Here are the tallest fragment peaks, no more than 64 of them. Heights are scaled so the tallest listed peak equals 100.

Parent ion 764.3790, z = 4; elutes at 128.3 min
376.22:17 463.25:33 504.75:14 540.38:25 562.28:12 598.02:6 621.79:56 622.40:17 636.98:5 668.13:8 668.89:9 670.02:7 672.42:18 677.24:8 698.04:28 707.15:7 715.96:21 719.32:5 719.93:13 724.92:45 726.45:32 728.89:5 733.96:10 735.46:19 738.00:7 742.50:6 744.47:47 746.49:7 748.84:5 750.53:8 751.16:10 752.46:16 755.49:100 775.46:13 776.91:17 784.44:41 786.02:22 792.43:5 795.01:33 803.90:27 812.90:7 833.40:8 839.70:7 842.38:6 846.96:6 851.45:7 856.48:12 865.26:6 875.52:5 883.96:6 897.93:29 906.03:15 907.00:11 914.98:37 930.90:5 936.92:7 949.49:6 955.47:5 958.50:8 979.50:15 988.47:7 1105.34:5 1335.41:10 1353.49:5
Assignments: 376.22 y1, 504.75 y7^2, 540.38 y8^2, 621.79 y9^2, 672.42 y10^2, 715.96 y11^2, 744.47 y12^2, 795.01 y13^2, 851.45 y14^2, 1105.34 b10, 1353.49 b12, 733.96 b13^2, 784.44 b14^2, 812.90 b15^2, 856.48 b16^2, 988.47 b18^2, 786.02 y13-H2O^2, 958.50 b9-H2O, 1335.41 b12-H2O, 724.92 b13-H2O^2, 775.46 b14-H2O^2, 803.90 b15-H2O^2, 897.93 b17-H2O^2, 979.50 b18-H2O^2
Shortlist:
  VEGDTC[Carbamidomethyl]SLNEFTITGSTYAPIGEVHK[TMT6plex]	0.90
PTMs: carbamidomethylation on C6 and a TMT 6/10/11-plex tag on K26 | Chemical formula: C130[13C]4H209N32[15N]O46S | Error: +0.5 ppm | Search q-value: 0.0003 | Protein match: Sarcoplasmic/endoplasmic reticulum calcium ATPase 2 (ATP2A2, P16615) | Precursor neutral mass: 3053.487 Da

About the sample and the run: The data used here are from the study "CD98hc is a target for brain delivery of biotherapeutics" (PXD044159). Sample: Homo sapiens. The digesting enzyme was trypsin. Which instrument and fragmentation? Orbitrap Fusion and CID. MS2 resolution: low (0.5 m/z tolerance).